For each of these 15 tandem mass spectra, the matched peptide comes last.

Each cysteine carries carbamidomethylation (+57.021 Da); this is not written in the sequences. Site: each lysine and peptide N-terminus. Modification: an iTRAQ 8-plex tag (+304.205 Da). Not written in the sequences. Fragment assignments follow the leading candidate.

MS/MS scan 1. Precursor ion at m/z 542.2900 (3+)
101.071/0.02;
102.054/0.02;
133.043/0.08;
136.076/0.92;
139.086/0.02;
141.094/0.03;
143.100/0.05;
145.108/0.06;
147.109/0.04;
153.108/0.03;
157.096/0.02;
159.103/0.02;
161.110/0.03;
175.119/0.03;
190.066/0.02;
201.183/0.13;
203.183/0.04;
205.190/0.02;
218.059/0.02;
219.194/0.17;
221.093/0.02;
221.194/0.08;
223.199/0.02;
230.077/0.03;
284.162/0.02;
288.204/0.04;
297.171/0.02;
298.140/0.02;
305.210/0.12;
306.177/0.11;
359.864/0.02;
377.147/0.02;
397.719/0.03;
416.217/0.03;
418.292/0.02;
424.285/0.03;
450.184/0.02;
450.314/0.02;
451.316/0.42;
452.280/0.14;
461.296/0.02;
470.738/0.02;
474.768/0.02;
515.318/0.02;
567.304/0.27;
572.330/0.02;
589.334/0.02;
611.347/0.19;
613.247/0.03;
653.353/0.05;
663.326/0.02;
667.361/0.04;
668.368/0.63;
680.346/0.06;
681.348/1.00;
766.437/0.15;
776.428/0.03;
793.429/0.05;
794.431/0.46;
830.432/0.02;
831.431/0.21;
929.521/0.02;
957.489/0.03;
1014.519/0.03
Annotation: immonium C(cam) at 133.043 | immonium Y at 136.076 | internal GC at 218.059 | internal YG at 221.093 | internal DN at 230.077 | tag ion at 305.210 | y2(2+) at 306.177 | y4(2+) at 416.217 | a1 at 424.285 | y1 at 451.316 | b1 at 452.280 | b2 at 567.304 | y2 at 611.347 | a3 at 653.353 | y3 at 668.368 | b3 at 681.348 | a4 at 766.437 | b4-18 at 776.428 | b4 at 794.431 | y4 at 831.431 | b5 at 957.489 | b6 at 1014.519
Putative IDs:
* FDNLYGCK (confidence 99%)
Bond coverage: 7 of 7

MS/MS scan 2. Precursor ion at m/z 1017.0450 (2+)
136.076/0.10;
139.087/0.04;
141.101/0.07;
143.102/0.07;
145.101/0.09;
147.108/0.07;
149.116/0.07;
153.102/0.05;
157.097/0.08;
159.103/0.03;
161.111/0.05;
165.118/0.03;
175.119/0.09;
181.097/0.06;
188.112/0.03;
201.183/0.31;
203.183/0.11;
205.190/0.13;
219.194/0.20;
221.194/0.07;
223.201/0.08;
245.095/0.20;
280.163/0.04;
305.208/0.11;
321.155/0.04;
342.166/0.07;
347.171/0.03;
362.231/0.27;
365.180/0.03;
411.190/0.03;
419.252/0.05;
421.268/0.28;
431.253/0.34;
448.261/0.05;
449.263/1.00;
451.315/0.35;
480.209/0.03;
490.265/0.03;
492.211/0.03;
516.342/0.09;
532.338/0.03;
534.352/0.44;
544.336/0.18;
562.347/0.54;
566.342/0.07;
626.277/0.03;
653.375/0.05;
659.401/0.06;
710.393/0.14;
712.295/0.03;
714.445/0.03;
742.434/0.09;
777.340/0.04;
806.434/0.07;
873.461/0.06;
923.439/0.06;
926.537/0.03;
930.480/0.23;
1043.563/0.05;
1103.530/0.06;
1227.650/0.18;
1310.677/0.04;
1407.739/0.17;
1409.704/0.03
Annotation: immonium Y at 136.076 | internal PM[Oxidation] at 245.095 | b1 at 362.231 | a2 at 421.268 | b2-18 at 431.253 | b2 at 449.263 | y1 at 451.315 | a3 at 534.352 | b3-18 at 544.336 | b3 at 562.347 | y2 at 566.342 | y3 at 653.375 | b4 at 659.401 | y4 at 710.393 | b5-64 at 742.434 | b5 at 806.434 | y5 at 873.461 | y6 at 930.480 | y7 at 1043.563 | y9 at 1227.650 | y10-64 at 1310.677 | y11-64 at 1407.739
Putative IDs:
* GSIPM[Oxidation]PSIGYGSDK (confidence 99%)
Bond coverage: 12 of 13

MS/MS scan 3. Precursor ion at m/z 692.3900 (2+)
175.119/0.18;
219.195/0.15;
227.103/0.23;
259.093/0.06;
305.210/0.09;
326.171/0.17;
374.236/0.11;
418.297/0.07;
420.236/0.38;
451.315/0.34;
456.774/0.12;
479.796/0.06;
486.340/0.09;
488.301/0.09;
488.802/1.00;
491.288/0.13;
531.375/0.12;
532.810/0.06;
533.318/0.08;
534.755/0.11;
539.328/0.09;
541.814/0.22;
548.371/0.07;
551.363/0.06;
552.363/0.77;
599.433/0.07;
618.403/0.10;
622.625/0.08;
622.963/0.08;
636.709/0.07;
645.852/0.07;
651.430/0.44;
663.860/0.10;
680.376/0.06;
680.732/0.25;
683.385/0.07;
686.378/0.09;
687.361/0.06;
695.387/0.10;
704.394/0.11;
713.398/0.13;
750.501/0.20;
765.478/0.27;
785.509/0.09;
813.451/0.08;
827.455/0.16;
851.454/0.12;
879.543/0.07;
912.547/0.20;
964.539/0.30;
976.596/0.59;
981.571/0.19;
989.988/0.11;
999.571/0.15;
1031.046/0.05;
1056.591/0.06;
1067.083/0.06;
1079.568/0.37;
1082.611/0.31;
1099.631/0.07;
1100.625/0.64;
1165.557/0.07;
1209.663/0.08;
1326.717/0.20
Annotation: y1 at 175.119 | tag ion at 305.210 | b1 at 420.236 | b2 at 533.318 | p-18(2+) at 683.385 | y5-17 at 687.361 | y5 at 704.394 | b4 at 827.455 | y6 at 851.454 | y7 at 964.539 | b7 at 1209.663
Putative IDs:
* DLFFPWVR (confidence 90%)
Bond coverage: 5 of 7

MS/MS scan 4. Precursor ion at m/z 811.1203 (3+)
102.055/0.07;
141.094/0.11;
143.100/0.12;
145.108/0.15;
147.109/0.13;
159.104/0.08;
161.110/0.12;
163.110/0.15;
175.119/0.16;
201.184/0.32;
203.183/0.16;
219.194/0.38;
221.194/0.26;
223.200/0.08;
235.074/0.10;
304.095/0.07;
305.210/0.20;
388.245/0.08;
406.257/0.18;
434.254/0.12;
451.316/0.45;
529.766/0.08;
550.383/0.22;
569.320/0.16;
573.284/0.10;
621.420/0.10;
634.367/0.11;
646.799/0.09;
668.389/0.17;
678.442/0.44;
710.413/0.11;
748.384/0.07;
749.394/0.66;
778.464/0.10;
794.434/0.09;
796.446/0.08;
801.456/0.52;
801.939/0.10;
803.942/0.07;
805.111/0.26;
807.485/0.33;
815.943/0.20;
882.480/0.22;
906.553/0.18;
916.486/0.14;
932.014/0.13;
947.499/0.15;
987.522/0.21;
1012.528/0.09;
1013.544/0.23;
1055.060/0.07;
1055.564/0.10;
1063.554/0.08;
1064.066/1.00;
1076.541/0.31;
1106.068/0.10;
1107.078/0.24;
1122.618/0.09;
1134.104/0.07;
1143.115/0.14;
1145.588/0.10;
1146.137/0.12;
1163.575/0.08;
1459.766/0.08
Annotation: immonium E at 102.055 | y1 at 175.119 | tag ion at 305.210 | b1 at 406.257 | b2 at 569.320 | b3 at 668.389 | y11(2+) at 710.413 | y13-18(2+) at 794.434 | y8 at 801.456 | p-18(3+) at 805.111 | b10(2+) at 815.943 | y15(2+) at 882.480 | y9 at 916.486 | y16(2+) at 932.014 | y10 at 987.522 | b7 at 1012.528 | y17(2+) at 1013.544 | b16-18(2+) at 1063.554 | b16-17(2+) at 1064.066
Putative IDs:
* TYVSAGEKADGTQGLGLR (confidence 90%)
Bond coverage: 8 of 17

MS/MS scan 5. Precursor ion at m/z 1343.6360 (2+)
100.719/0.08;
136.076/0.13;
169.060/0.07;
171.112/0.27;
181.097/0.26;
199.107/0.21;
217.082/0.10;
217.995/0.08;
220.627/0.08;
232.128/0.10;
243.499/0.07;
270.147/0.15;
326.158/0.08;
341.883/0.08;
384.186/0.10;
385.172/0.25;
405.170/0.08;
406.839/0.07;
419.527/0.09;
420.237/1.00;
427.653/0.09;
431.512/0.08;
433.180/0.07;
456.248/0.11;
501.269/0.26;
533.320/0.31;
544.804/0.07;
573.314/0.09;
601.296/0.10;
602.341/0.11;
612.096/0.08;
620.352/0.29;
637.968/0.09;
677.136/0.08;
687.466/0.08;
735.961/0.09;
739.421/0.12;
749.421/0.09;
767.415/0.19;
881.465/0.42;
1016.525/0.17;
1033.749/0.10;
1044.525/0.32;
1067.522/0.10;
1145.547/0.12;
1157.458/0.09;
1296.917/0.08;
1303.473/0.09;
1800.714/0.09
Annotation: immonium Y at 136.076 | internal TP-28 at 171.112 | internal TP-18 at 181.097 | internal TP at 199.107 | internal TD at 217.082 | y2 at 232.128 | internal PTAN at 384.186 | b1 at 420.237 | y5 at 501.269 | b2 at 533.320 | b3-18 at 602.341 | b3 at 620.352 | a4 at 739.421 | b4 at 767.415 | b5 at 881.465 | a6 at 1016.525 | b6 at 1044.525
Putative IDs:
* DISFNYTSTDTSDFSVTPTANV (confidence 90%)
Bond coverage: 8 of 21

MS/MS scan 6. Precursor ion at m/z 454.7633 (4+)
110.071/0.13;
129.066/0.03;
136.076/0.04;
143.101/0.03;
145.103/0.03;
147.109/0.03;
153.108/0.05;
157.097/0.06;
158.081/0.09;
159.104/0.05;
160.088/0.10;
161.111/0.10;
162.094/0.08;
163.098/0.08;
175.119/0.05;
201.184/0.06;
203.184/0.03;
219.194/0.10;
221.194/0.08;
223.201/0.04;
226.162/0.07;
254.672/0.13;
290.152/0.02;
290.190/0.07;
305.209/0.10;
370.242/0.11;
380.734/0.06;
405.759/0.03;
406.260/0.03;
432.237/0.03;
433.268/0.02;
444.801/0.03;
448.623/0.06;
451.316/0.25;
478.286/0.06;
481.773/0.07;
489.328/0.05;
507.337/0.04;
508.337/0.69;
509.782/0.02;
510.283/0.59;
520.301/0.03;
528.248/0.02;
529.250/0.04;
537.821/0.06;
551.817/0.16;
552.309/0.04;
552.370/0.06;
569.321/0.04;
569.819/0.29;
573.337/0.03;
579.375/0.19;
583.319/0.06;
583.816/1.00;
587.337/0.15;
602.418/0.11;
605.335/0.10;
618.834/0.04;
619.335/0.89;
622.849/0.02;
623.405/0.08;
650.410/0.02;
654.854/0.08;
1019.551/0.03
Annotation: internal AG at 129.066 | internal VG at 157.097 | y1(2+) at 226.162 | y2(2+) at 254.672 | y3(2+) at 290.190 | tag ion at 305.209 | b5(2+) at 432.237 | y1 at 451.316 | b6(2+) at 481.773 | y2 at 508.337 | b7(2+) at 510.283 | y3 at 579.375 | b8(2+) at 583.816 | b9(2+) at 619.335 | y4 at 650.410 | b10(2+) at 654.854 | b7 at 1019.551
Putative IDs:
* GRPM[Oxidation]TVGFAAGK (confidence 99%)
Bond coverage: 7 of 11

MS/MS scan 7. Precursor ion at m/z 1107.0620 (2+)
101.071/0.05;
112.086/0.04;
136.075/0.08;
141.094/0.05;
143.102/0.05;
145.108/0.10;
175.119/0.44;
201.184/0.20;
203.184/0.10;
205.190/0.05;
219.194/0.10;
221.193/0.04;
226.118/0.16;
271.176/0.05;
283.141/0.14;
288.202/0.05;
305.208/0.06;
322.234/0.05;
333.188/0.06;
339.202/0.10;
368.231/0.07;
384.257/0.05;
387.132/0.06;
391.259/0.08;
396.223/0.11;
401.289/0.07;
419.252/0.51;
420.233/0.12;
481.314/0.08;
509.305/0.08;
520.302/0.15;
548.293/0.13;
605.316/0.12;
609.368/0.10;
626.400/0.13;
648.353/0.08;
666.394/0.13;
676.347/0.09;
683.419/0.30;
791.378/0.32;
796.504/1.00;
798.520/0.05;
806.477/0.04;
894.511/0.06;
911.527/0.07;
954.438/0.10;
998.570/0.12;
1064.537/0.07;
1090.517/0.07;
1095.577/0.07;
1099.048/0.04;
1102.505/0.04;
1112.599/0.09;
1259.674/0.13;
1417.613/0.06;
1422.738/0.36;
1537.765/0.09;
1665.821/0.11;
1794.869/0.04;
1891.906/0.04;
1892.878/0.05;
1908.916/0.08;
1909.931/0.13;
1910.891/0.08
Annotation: immonium Q at 101.071 | immonium R-17 at 112.086 | immonium Y at 136.075 | y1 at 175.119 | internal PQ at 226.118 | y2-17 at 271.176 | internal GPQ at 283.141 | y2 at 288.202 | internal PQI at 339.202 | y3-17 at 384.257 | a1 at 391.259 | internal IGPQ at 396.223 | y3 at 401.289 | b1 at 419.252 | a2 at 520.302 | b2 at 548.293 | b3 at 605.316 | y5-17 at 609.368 | y5 at 626.400 | y6-17 at 666.394 | b4 at 676.347 | y6 at 683.419 | b5 at 791.378 | y7 at 796.504 | y8-17 at 894.511 | y8 at 911.527 | b6 at 954.438 | y9 at 998.570 | y10-17 at 1095.577 | y10 at 1112.599 | y11 at 1259.674 | b10 at 1417.613 | y12 at 1422.738 | y13 at 1537.765 | y15 at 1665.821 | y16 at 1794.869 | b15-17 at 1908.916 | b15-17+i at 1909.931
Putative IDs:
* NEGADYFNSDIGPQILR (confidence 99%)
Bond coverage: 15 of 16

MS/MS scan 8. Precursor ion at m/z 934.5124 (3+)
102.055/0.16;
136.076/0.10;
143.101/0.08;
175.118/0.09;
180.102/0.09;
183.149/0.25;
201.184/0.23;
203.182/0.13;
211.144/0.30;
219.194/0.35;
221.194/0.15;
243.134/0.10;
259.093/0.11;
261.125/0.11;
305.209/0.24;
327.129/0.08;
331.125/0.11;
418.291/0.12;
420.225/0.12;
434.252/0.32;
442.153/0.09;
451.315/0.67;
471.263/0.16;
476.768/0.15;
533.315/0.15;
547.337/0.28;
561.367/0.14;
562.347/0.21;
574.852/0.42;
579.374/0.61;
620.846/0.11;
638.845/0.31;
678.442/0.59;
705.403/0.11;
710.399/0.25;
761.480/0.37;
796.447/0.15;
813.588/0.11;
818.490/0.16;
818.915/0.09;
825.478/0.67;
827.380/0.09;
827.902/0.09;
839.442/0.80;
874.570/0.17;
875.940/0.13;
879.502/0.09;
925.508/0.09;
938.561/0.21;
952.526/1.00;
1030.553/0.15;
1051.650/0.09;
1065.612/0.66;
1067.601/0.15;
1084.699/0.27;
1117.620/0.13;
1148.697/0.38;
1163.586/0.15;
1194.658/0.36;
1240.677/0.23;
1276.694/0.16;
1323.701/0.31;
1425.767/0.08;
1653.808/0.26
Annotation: immonium E at 102.055 | immonium Y at 136.076 | internal PL-28 at 183.149 | internal PL at 211.144 | internal EL at 243.134 | internal EE at 259.093 | internal IM[Oxidation] at 261.125 | tag ion at 305.209 | internal NDP at 327.129 | internal TND at 331.125 | b1 at 434.252 | y1 at 451.315 | internal PLIM[Oxidation] at 471.263 | b2 at 547.337 | y2-18 at 561.367 | y2-17 at 562.347 | y7(2+) at 574.852 | y2 at 579.374 | y3 at 678.442 | b3 at 710.399 | y4-64 at 761.480 | y4 at 825.478 | b4 at 839.442 | y5 at 938.561 | b5 at 952.526 | y6 at 1051.650 | b6 at 1065.612 | y7-64 at 1084.699 | y7 at 1148.697 | b7 at 1194.658 | b8 at 1323.701 | b11 at 1653.808
Putative IDs:
* ELYELLEETNDPLIM[Oxidation]VQK (confidence 99%)
Bond coverage: 15 of 17

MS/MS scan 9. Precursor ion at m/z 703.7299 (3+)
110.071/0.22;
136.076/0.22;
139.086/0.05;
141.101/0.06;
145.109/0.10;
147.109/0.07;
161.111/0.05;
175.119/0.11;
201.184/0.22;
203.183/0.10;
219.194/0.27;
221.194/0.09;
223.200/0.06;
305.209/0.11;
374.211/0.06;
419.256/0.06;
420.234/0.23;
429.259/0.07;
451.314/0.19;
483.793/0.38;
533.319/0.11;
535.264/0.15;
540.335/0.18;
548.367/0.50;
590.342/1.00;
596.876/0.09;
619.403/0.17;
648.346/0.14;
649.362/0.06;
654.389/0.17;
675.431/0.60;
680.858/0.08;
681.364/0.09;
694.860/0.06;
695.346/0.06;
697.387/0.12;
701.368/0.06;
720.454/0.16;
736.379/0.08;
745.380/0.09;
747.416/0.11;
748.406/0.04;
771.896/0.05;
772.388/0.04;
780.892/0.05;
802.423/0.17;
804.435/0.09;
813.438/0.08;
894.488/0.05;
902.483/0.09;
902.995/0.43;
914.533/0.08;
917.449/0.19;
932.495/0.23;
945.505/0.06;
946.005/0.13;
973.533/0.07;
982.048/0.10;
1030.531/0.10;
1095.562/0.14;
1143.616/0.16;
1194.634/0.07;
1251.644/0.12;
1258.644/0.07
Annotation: y1 at 175.119 | tag ion at 305.209 | b1 at 419.256 | b3(2+) at 483.793 | b4(2+) at 540.335 | b5(2+) at 596.876 | b6(2+) at 654.389 | y6 at 701.368 | y7 at 802.423 | b9-18(2+) at 804.435 | b9(2+) at 813.438 | b11-17(2+) at 902.995 | y8 at 917.449 | y9 at 1030.531 | y10 at 1143.616 | y11 at 1258.644
Putative IDs:
* NKDLIDTCGPVLR (confidence 98%)
Bond coverage: 9 of 12
Looks chimeric with: DDLVGQYVGHTAPK [z=3] - y1 at 451.314 | b2 at 535.264 | y2 at 548.367 | y3 at 619.403 | b3 at 648.346 | y4 at 720.454 | b4 at 747.416 | y6 at 914.533 | b6 at 932.495 | b7 at 1095.562 | b8 at 1194.634 | b9 at 1251.644

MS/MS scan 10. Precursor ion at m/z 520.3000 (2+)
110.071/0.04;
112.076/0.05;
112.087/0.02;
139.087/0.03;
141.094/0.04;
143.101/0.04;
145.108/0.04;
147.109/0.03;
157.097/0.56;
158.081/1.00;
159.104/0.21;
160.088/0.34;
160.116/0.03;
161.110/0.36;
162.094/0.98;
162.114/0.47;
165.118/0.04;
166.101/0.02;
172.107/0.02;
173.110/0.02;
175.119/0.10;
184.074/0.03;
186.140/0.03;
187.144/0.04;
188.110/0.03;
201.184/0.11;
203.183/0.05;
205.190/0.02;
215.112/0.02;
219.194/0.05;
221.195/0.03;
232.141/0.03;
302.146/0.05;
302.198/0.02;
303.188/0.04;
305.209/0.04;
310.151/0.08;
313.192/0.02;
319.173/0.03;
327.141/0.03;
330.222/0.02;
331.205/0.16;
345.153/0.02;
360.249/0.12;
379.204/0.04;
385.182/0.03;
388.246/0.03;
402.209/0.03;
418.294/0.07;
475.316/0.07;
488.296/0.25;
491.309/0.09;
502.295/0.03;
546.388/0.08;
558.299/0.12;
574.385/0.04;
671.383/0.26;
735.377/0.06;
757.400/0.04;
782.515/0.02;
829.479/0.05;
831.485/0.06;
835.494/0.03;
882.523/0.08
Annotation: immonium R-17 at 112.087 | y1 at 175.119 | y2-17 at 215.112 | y2 at 232.141 | y3-17 at 302.146 | y3 at 319.173 | y4-64 at 402.209 | b1 at 418.294 | b2 at 475.316 | p-64(2+) at 488.296 | a3 at 546.388 | y6-64 at 558.299 | b3 at 574.385
Putative IDs:
* LGVM[Oxidation]SGR (confidence 90%)
Bond coverage: 6 of 6

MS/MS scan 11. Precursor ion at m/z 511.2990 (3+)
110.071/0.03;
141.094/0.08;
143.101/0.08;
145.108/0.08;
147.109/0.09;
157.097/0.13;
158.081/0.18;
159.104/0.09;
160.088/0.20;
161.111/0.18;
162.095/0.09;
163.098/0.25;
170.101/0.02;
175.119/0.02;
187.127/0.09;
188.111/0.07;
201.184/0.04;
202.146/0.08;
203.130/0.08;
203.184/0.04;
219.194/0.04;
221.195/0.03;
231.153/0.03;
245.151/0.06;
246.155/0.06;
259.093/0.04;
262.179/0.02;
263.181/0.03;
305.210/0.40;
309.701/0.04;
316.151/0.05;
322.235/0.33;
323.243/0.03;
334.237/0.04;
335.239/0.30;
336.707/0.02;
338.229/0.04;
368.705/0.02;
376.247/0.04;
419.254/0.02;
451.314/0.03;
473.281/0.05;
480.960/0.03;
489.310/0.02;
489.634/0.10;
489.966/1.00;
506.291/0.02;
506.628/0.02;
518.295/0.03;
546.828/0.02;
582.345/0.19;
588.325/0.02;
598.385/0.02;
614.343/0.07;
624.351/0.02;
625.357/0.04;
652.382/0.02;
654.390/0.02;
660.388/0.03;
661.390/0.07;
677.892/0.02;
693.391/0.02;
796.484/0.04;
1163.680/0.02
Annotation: tag ion at 305.210 | b4(2+) at 368.705 | b1 at 376.247 | y1 at 451.314 | p-64(3+) at 489.966 | y2 at 598.385 | y4 at 796.484
Putative IDs:
* AGM[Oxidation]RPTFK (confidence 90%)
Bond coverage: 4 of 7

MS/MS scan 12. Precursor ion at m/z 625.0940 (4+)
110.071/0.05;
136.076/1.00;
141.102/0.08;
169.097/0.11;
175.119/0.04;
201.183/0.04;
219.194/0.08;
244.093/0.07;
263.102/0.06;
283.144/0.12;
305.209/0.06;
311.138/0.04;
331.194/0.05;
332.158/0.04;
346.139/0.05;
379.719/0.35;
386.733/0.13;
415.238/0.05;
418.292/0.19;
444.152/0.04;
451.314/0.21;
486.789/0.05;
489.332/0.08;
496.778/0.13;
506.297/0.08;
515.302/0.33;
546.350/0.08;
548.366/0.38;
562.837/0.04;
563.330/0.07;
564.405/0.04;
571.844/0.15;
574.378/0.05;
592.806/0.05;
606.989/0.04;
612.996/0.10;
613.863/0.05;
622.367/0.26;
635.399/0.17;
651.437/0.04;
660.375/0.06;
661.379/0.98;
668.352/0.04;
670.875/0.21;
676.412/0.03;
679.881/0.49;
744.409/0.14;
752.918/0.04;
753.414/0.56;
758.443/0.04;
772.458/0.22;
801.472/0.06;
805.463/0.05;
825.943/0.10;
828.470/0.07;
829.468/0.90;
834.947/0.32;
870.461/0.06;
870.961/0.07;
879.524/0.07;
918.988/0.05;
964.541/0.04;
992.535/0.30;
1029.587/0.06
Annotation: immonium H at 110.071 | immonium Y at 136.076 | internal PA-28 at 141.102 | internal PA at 169.097 | internal AGD at 244.093 | internal FD at 263.102 | internal YF-28 at 283.144 | tag ion at 305.209 | internal YF at 311.138 | internal PAY at 332.158 | y4(2+) at 386.733 | b1 at 418.292 | y1 at 451.314 | y6(2+) at 486.789 | b2 at 489.332 | y7-18(2+) at 506.297 | y7(2+) at 515.302 | b3 at 546.350 | y2 at 548.366 | y8-18(2+) at 562.837 | y8-17(2+) at 563.330 | y8(2+) at 571.844 | y14(3+) at 612.996 | y9(2+) at 622.367 | y3 at 635.399 | b4 at 661.379 | y10-18(2+) at 670.875 | y10(2+) at 679.881 | y11-18(2+) at 744.409 | y11(2+) at 753.414 | y4 at 772.458 | a6 at 801.472 | y12-18(2+) at 825.943 | b6 at 829.468 | y12(2+) at 834.947 | y13(2+) at 870.461 | y13(2+)+i at 870.961 | y14(2+) at 918.988 | a7 at 964.541 | b7 at 992.535 | y7 at 1029.587
Putative IDs:
* LAGDPAYFDTLGTVHSPK (confidence 99%)
Bond coverage: 16 of 17

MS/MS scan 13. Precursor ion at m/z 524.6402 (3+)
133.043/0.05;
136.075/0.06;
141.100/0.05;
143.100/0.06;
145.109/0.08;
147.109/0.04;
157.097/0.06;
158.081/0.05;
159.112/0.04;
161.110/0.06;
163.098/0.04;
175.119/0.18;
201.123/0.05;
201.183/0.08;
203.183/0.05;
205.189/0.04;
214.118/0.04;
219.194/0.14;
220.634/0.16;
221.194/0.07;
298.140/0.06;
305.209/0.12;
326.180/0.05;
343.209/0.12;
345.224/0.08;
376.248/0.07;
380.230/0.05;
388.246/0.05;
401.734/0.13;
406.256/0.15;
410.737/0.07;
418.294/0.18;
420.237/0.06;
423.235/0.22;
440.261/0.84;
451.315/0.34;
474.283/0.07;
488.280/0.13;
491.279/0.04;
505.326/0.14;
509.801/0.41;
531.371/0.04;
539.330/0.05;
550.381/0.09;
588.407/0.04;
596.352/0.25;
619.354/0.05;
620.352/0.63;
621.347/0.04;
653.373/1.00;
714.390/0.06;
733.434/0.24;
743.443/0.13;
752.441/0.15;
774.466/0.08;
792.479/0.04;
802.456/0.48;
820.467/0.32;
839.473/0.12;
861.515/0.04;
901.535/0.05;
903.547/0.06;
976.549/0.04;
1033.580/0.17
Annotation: internal VG at 157.097 | y1 at 175.119 | internal LS at 201.123 | internal VGG at 214.118 | y4(2+) at 220.634 | y3-17 at 326.180 | y3 at 343.209 | b1 at 406.256 | y9(2+) at 420.237 | y4-17 at 423.235 | y4 at 440.261 | b2 at 505.326 | y5 at 539.330 | y6 at 596.352 | b3 at 620.352 | y7 at 653.373 | b4 at 733.434 | y8 at 752.441 | a5 at 792.479 | b5-18 at 802.456 | b5 at 820.467 | y9 at 839.473 | b6-18 at 901.535 | b7 at 976.549 | b8 at 1033.580
Putative IDs:
* TVDLSVGGVPPAR (confidence 99%)
Bond coverage: 11 of 12

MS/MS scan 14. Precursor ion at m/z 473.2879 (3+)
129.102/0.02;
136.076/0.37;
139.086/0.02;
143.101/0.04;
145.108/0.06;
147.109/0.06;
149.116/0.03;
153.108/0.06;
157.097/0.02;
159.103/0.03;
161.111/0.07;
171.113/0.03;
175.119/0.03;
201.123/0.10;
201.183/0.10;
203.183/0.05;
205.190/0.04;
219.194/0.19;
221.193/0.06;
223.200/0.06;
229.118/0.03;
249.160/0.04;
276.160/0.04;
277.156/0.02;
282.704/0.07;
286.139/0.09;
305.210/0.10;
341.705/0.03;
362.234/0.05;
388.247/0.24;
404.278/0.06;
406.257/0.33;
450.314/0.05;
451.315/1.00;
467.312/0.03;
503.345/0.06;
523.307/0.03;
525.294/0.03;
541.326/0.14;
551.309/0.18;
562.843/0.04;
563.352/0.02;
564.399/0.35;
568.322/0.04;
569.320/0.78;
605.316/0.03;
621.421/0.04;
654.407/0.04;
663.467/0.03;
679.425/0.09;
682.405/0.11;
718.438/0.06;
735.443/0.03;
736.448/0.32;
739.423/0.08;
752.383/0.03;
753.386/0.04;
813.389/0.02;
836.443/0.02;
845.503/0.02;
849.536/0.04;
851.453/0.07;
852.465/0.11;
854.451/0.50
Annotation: immonium Y at 136.076 | internal LG at 171.113 | internal DL-28 at 201.123 | internal DL at 229.118 | y2(2+) at 282.704 | internal LGD at 286.139 | tag ion at 305.210 | b1 at 406.257 | y1 at 451.315 | a2 at 541.326 | b2-18 at 551.309 | y2 at 564.399 | b2 at 569.320 | a3 at 654.407 | y3 at 679.425 | b3 at 682.405 | y4-18 at 718.438 | y4 at 736.448 | b4 at 739.423 | b5-18 at 836.443 | y5 at 849.536 | b5 at 854.451
Putative IDs:
* TYLGDLK (confidence 99%)
Bond coverage: 6 of 6

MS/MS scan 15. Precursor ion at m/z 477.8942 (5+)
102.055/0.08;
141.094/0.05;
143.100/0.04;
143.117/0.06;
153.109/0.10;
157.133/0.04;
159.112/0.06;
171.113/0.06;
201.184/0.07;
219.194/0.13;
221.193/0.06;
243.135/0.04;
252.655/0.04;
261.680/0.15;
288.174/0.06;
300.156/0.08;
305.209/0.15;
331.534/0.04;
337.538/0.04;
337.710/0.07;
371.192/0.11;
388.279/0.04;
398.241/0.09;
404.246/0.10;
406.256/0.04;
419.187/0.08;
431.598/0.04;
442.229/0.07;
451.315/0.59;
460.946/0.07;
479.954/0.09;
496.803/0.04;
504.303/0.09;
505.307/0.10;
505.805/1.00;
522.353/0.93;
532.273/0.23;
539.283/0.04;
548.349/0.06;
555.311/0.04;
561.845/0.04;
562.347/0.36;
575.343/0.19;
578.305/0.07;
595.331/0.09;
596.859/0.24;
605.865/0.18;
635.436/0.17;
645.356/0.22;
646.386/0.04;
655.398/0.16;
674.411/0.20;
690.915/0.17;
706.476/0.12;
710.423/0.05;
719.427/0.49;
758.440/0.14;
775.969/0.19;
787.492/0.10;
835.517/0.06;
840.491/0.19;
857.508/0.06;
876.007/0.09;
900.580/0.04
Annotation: immonium E at 102.055 | internal VA-28 at 143.117 | internal VA at 171.113 | internal LE at 243.135 | y2(2+) at 261.680 | internal GLE at 300.156 | tag ion at 305.209 | internal AGLE at 371.192 | b1 at 406.256 | y1 at 451.315 | b4-18(2+) at 496.803 | b4(2+) at 505.805 | y2 at 522.353 | b5(2+) at 562.347 | b3 at 578.305 | b6-18(2+) at 596.859 | b6(2+) at 605.865 | y3 at 635.436 | b7-18(2+) at 646.386 | b7(2+) at 655.398 | b8(2+) at 690.915 | y4 at 706.476 | b9-18(2+) at 710.423 | b9(2+) at 719.427 | b10(2+) at 775.969 | y5 at 835.517 | b11(2+) at 840.491 | b12(2+) at 876.007
Putative IDs:
* TGDKISVAGLEAIAK (confidence 99%)
Bond coverage: 13 of 14

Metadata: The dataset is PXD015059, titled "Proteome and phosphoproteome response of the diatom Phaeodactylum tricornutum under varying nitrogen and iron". Species: Phaeodactylum tricornutum. The digestion used trypsin. The spectra were recorded on LTQ Orbitrap Velos.